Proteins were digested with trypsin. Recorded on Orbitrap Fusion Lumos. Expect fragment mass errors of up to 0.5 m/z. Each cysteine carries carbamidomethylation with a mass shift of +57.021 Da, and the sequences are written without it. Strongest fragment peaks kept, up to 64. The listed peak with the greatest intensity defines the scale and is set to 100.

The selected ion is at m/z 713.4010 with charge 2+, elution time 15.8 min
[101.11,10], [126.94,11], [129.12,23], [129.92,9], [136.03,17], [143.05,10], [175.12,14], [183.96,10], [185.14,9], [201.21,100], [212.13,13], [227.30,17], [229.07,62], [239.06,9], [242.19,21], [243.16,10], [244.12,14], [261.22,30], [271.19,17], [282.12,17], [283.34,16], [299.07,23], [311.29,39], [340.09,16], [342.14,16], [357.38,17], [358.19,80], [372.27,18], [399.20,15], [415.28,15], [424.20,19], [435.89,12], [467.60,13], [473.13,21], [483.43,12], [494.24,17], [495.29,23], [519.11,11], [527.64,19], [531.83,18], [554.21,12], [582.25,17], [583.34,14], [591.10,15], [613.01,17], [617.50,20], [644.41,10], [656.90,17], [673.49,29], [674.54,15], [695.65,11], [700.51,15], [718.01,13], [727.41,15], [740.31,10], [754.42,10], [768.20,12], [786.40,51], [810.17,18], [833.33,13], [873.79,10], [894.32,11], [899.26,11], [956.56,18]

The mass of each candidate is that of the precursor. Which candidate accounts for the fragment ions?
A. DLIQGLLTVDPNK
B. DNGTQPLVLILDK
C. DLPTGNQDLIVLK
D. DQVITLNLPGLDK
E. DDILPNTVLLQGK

(A)

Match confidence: 99%
Ion assignments:
201.21,a2
358.19,y3
229.07,b2
786.40,y7
261.22,y2
673.49,y6
129.12,y1-H2O
473.13,y4
956.56,y9
342.14,b3
674.54,y6 13C
244.12,y2-NH3